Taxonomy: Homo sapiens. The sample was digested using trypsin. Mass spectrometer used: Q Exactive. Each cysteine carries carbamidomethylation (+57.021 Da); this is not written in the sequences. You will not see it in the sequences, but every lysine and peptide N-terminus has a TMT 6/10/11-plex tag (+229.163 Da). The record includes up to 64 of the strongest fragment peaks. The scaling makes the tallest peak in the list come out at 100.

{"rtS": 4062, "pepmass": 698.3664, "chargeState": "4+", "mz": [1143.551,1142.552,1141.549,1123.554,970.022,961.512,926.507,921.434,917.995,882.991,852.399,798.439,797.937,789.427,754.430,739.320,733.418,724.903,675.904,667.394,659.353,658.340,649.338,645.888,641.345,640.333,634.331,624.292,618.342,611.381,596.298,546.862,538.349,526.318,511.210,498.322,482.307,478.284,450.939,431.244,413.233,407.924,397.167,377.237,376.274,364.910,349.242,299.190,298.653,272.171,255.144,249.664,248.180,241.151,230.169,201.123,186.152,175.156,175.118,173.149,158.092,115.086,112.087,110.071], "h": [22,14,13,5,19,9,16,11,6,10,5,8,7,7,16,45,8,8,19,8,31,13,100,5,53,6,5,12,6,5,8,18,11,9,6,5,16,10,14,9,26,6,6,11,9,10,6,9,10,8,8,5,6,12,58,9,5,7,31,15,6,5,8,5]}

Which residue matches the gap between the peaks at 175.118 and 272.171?
The gap comes to 97.053. The residue that fits is proline (P), residue mass 97.053.

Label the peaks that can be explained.
y(1) +R at 175.12; y(2) +P at 272.17; y(4) +PL at 482.31; y(7)^2+ +PKR at 546.86; y(7)^3+ at 364.91; y(8)^2+ +E at 611.38; y(8)^3+ at 407.92; y(9)^2+ +E at 675.90; y(9)^3+ at 450.94; y(10)^2+ +D at 733.42; y(11)^2+ +E at 797.94; y(13)^2+ +GL at 882.99; y(14)^2+ +S at 926.51; y(15)^2+ +S at 970.02; b(1) +S(+79.97) at 397.17; b(2) +N at 511.21; b(3) +I at 624.29; b(4) +D at 739.32; b(5) +I at 852.40; y(1)-17 at 158.09; y(2)-17 at 255.14; y(7)-17^2+ at 538.35; y(9)-17^2+ at 667.39; y(10)-17^2+ at 724.90; y(11)-17^2+ at 789.43; y(14)-17^2+ at 918.00; y(15)-17^2+ at 961.51; b(2)-98 at 413.23; b(3)-98 at 526.32; b(4)-98 at 641.35; b(5)-98 at 754.43; a(3) at 596.30; int IS at 201.12; imm(R-17) at 112.09; intact tag at 230.17; y(11)^2+ 13C at 798.44

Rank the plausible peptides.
{"S(+79.97)NIDISSGLEDEEPKRPLPR": "99%"}

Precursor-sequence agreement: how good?
By calculation the m/z is 698.3664, which means an error of -0.1 ppm.